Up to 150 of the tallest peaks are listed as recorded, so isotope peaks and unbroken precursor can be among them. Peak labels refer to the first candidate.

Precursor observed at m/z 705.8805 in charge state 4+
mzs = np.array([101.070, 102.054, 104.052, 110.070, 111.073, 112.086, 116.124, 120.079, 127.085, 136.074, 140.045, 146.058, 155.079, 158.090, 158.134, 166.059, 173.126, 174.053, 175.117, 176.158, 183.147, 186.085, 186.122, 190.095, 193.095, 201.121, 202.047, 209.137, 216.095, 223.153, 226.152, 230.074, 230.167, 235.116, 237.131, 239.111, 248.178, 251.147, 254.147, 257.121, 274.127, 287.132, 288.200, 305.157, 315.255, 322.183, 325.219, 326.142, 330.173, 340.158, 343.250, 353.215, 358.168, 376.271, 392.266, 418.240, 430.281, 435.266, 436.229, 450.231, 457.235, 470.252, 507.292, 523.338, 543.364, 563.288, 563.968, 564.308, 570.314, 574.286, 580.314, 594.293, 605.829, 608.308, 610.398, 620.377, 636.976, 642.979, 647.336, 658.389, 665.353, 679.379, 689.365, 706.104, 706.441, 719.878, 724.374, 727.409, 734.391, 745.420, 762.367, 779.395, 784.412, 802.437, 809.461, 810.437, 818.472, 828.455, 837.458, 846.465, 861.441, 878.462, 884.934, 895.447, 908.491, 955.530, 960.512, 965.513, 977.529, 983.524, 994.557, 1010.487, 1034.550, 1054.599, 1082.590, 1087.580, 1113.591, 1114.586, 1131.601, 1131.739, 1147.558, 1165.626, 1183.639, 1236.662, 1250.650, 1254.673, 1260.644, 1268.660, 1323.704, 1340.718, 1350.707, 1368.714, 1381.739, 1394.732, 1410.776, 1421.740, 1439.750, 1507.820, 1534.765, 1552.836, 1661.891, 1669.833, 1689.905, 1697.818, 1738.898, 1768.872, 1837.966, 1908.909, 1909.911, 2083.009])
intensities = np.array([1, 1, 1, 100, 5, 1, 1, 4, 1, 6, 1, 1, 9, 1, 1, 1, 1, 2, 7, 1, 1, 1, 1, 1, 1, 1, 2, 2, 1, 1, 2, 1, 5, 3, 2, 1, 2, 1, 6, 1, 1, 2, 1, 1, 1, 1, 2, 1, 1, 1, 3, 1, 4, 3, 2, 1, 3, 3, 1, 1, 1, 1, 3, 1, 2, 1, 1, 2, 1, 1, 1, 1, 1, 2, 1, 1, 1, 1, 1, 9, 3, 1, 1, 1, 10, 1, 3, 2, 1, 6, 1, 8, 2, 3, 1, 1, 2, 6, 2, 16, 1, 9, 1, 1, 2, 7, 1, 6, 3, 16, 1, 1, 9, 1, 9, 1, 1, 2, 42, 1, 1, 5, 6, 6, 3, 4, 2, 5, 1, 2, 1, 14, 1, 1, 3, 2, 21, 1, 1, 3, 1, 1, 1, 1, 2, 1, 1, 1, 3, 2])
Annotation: 102.054 is Imm-E, 110.070 is Imm-H, 111.073 is Imm-H 13C, 112.086 is Imm-R-NH3, 120.079 is Imm-F, 127.085 is internal PG-CO, 155.079 is internal PG, 158.090 is y1-NH3, 173.126 is internal SI-CO, 175.117 is y1, 186.085 is internal AN, 201.121 is internal SI, 209.137 is internal HV-CO, 216.095 is internal NT, 223.153 is internal LH-CO, 230.167 is whole tag, 235.116 is internal HP, 237.131 is internal HV, 239.111 is internal TH, 251.147 is internal LH, 254.147 is internal PGV, 257.121 is internal ANA, 287.132 is internal TAN, 305.157 is y2-NH3, 315.255 is a1, 322.183 is y2, 326.142 is internal STH, 343.250 is b1, 353.215 is internal PGVV, 358.168 is internal TANA, 418.240 is y3-NH3, 430.281 is b2, 435.266 is y3, 543.364 is b3, 563.968 is b14^3, 564.308 is y4, 658.389 is b4, 665.353 is y5, 727.409 is b5-H2O, 745.420 is b5, 762.367 is y6-NH3, 779.395 is y6, 818.472 is a6, 828.455 is b6-H2O, 846.465 is b6, 861.441 is y7-NH3, 878.462 is y7, 955.530 is a7, 965.513 is b7-H2O, 977.529 is y8, 983.524 is b7, 1034.550 is y9, 1054.599 is a8, 1082.590 is b8, 1113.591 is y10-H2O, 1131.601 is y10, 1165.626 is b9-H2O, 1183.639 is b9, 1236.662 is b10-H2O, 1250.650 is y11-H2O, 1254.673 is b10, 1268.660 is y11, 1340.718 is a11, 1350.707 is b11-H2O, 1368.714 is b11, 1381.739 is y12, 1421.740 is b12-H2O, 1439.750 is b12, 1552.836 is b13, 1661.891 is a14, 1689.905 is b14, 1738.898 is y16, 1837.966 is y17
Proposed peptide: (tmt)-LSIDSTHVTANALHPGVVNTELFR
Certainty: 0.99
Theoretical neutral mass: 2819.5133 Da | Error: -7.2 ppm | Bonds covered: 23 of 23 | Protein: Uncharacterized protein (NEMVEDRAFT_v1g87569, A7RNF1) | Location: 198-221 | Neutral mass: 2819.493 Da | Stretches of unproven order: none

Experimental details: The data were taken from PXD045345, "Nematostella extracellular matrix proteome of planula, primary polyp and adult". Material from Nematostella vectensis was analysed. Recorded for this sample: material: decellularized mesoglea (extracellular matrix). Digestion was done with trypsin. The mass spectrometer used for acquisition was Q Exactive.